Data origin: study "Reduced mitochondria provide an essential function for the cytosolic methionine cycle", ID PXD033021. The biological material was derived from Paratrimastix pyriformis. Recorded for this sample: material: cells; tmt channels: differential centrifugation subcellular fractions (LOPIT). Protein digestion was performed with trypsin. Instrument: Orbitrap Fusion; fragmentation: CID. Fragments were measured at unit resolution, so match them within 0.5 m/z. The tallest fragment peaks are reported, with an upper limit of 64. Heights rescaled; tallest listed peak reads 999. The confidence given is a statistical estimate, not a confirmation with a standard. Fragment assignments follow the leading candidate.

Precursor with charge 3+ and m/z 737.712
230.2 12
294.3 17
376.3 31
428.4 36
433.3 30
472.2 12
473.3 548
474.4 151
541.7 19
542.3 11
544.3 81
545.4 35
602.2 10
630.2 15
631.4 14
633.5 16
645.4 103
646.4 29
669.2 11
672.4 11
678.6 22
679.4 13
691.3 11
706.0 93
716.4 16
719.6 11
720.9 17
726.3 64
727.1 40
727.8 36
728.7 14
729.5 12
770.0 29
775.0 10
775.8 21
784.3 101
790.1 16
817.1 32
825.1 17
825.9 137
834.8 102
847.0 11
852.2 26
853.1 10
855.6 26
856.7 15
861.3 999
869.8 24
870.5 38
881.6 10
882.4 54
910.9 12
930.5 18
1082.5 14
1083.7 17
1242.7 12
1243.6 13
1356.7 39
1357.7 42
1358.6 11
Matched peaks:
* 376.3 = y1 +K(tmt)
* 473.3 = y2 +P
* 544.3 = y3 +A
* 645.4 = y4 +T
* 855.6 = y6 +PI
* 428.4 = y6²⁺
* 1356.7 = b9
* 784.3 = b11²⁺ +PI
* 834.8 = b12²⁺ +T
* 869.8 = b13²⁺ +A
* 861.3 = b13-H2O²⁺
* 474.4 = y2 M+1
* 545.4 = y3 M+1
* 646.4 = y4 M+1
* 856.7 = y6 M+1
Top candidate: (tmt)-GLTEC(cam)YEC(cam)NPITAPK(tmt) - 0.99
Modifications: a TMT 6/10/11-plex tag on the N-terminus, carbamidomethylation on C5, carbamidomethylation on C8 and a TMT 6/10/11-plex tag on K15
Calculated monoisotopic mass: 2210.1117 Da
Matched intensity: 68%
Bonds covered: 5 of 14
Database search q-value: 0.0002
Protein: SUMO-activating enzyme subunit uba-2 (PAPYR_766, A0ABQ8UUE8)
Position in protein: 623-637
Species: Paratrimastix pyriformis
Residues whose order the peaks leave open: G1-N9, P10-I11